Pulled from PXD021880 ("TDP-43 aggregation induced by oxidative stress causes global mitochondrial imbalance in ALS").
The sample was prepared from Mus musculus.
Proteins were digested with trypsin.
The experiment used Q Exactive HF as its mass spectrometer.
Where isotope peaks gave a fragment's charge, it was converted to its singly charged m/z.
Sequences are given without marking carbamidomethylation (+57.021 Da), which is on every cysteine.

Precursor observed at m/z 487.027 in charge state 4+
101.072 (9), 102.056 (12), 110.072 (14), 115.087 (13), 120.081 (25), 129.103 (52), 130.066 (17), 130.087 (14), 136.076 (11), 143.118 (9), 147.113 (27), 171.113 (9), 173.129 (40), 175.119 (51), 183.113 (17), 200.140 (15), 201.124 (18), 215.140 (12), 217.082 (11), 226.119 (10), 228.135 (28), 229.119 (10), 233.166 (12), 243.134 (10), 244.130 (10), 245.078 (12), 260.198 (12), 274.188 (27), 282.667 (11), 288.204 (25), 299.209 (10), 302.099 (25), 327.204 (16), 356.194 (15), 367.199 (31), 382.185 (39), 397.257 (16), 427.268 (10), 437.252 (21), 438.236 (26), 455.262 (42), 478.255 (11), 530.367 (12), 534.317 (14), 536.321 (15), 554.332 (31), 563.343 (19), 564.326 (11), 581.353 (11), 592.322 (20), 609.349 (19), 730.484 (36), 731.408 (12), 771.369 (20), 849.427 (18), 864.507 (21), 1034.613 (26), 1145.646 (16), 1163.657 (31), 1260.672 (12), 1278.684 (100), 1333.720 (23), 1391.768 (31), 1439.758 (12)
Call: QVVGAVIDEGLTTKHHLK (prob. 0.99)
Molecular formula: C86H145N25O26; Calculated monoisotopic mass: 1944.0793 Da; Explained intensity: 58%; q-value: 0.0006; Residues the ladder does not order: Q1-V2, G4-A5, G10-L11, T12-K14
What each peak is: 1278.684 y11; 129.103 y1-H2O; 455.262 b5; 1163.657 y10; 367.199 b4-NH3; 1391.768 y12; 554.332 b6; 228.135 b2; 147.113 y1; 438.236 b5-NH3; 1034.613 y9; 302.099 internal DEG; 437.252 b5-H2O; 864.507 y7; 201.124 internal ID-CO; 327.204 b3; 1145.646 y10-H2O; 397.257 y3; 536.321 b6-H2O; 200.140 a2; 534.317 y4; 130.087 y1-NH3; 110.072 imm(H); 215.140 internal LT; 245.078 internal DE; 102.056 imm(E); 1260.672 y11-H2O; 260.198 y2; 217.082 internal DE-CO; 229.119 internal ID; 427.268 a5; 299.209 a3; 171.113 internal AV; 143.118 internal AV-CO; 101.072 a1